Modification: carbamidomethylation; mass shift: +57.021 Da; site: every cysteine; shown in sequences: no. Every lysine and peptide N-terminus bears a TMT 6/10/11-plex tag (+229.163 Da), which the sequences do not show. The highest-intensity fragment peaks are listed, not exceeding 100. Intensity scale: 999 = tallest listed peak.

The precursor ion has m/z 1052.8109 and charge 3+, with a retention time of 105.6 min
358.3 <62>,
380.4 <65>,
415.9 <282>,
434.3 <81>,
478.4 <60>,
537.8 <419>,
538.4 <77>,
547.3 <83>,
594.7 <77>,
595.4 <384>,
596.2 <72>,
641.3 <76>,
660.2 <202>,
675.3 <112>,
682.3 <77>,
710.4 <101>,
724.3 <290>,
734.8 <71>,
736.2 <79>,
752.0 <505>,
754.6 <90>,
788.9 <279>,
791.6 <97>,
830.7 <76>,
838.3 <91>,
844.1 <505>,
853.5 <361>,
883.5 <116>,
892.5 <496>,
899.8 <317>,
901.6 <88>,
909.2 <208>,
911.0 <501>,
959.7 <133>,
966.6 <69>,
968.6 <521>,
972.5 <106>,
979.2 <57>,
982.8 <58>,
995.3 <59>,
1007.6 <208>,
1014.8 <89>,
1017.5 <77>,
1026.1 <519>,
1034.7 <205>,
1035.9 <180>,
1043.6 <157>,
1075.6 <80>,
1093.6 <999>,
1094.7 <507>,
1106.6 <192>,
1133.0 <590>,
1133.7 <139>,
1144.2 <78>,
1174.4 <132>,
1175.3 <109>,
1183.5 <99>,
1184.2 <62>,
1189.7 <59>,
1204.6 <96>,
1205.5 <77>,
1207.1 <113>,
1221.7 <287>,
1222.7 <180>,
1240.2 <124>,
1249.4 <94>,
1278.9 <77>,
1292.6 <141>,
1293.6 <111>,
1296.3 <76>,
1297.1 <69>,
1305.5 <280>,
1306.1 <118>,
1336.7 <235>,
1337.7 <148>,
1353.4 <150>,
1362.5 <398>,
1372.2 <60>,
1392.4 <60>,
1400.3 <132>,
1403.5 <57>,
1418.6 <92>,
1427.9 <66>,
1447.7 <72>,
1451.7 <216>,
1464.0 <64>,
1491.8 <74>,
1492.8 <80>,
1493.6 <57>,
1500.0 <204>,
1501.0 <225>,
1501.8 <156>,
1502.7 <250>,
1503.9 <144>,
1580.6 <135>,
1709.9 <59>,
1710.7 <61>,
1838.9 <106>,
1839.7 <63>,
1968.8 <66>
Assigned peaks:
| m/z | ion |
|---|---|
| 434.3 | y3 |
| 547.3 | y4 |
| 892.5 | y7 |
| 1007.6 | y8 |
| 1106.6 | y9 |
| 1221.7 | y10 |
| 1336.7 | y11 |
| 1451.7 | y12 |
| 1580.6 | y13 |
| 1838.9 | y15 |
| 1400.3 | y21++ |
| 358.3 | b1 |
| 830.7 | b3 |
| 415.9 | b3++ |
| 537.8 | b5++ |
| 1189.7 | b6 |
| 595.4 | b6++ |
| 1447.7 | b8 |
| 788.9 | b9++ |
| 853.5 | b10++ |
| 911.0 | b11++ |
| 968.6 | b12++ |
| 1026.1 | b13++ |
| 1075.6 | b14++ |
| 1133.0 | b15++ |
| 1183.5 | b16++ |
| 1249.4 | b17++ |
| 1305.5 | b18++ |
| 1362.5 | b19++ |
| 1427.9 | b20++ |
| 1491.8 | b21++ |
| 1204.6 | y10-NH3 |
| 1240.2 | b17-H2O++ |
| 1418.6 | b20-H2O++ |
| 660.2 | b7++ or y11-H2O++ |
| 959.7 | b4 or b12-H2O++ |
| 1205.5 | y10-NH3 isotope |
| 1222.7 | y10 isotope |
| 1337.7 | y11 isotope |
Suggested sequence: QKDEDDEEEEDDDVDTMLIMQR
Est. probability: 0.99
Modifications: only the fixed ones
Calculated monoisotopic mass: 3155.4164 Da
Precursor error: -1.8 ppm
Intensity explained: 49%
Cleavages seen: 19 of 21
From protein: Afadin (AFDN, P55196)
Protein positions: 1575-1596
Organism: Homo sapiens
Neutral mass: 3155.411 Da
Residues whose order the peaks leave open: K2-D3, E4-D5

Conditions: Species: Homo sapiens. Digestion enzyme: trypsin. Fragmentation by CID; spectra measured on Orbitrap Fusion Lumos. The fragment scans are low resolution (about ±0.5 m/z).